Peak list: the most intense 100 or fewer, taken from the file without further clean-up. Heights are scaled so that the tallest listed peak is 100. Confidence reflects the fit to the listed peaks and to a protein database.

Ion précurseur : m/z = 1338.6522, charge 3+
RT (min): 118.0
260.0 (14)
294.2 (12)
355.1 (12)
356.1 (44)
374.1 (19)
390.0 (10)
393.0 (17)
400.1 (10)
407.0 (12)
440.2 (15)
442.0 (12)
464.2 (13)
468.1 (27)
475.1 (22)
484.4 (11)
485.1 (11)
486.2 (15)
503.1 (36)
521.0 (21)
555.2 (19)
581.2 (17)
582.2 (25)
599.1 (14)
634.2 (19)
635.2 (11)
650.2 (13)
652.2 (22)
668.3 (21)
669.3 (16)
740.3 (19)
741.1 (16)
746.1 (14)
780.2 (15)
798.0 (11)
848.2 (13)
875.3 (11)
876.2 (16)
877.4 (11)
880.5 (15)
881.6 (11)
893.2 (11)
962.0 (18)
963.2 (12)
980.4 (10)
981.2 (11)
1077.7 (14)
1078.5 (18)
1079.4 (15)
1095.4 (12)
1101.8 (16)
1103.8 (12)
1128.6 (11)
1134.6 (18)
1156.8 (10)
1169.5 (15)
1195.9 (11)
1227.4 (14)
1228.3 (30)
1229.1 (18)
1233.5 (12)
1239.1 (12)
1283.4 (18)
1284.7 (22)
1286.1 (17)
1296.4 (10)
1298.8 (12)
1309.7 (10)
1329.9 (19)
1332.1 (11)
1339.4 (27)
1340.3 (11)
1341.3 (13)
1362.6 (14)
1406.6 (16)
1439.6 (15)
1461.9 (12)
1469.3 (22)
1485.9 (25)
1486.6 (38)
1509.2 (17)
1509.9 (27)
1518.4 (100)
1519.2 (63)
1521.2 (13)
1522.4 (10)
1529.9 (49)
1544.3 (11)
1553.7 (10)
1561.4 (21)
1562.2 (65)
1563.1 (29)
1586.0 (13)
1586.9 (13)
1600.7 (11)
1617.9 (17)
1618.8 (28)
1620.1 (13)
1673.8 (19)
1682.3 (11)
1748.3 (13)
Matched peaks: 294.2 -> y2 +M(ox)K | 393.0 -> y3 +V | 464.2 -> y4 +A | 740.3 -> y6 +FE | 1134.6 -> y20++ | 1469.3 -> y26++ | 1561.4 -> y28++ +SP | 1617.9 -> y29++ +L | 374.1 -> b3 +EED | 652.2 -> b5 +FM | 780.2 -> b6 +Q | 893.2 -> b7 +L | 980.4 -> b8 +S | 356.1 -> b3-H2O | 503.1 -> b4-H2O | 634.2 -> b5-H2O | 875.3 -> b7-H2O | 635.2 -> b5-H2O M+1
Peptide: EEDFMQLSPQELISVISNDSLNVEKEEAVFEAVM(ox)K
Match probability: 0.90
PTMs: oxidation on M34 | Molecular formula: C174H277N41O63S2 | Mass error: +4.3 ppm | Share of listed intensity explained: 19% | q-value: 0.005 | Protein: Kelch-like protein 41 (KLHL41, O60662) | Position in protein: 168-202 | Precursor neutral mass: 4012.935 Da | Residues the ladder does not order: E1-D3, F4-M5, Q10-V15, I16-V29, F30-E31, M34-K35

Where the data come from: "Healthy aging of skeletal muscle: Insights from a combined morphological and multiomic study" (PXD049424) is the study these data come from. The sample originates from Homo sapiens. Sample conditions: material: skeletal muscle biopsy; clinical group: healthy (no neuromuscular disorder); extract: whole tissue protein lysate, tryptic digest. Digestion was done with trypsin. Instrument: Orbitrap Fusion Lumos (fragmentation by HCD). Low-resolution MS/MS; allow 0.5 m/z on fragment masses.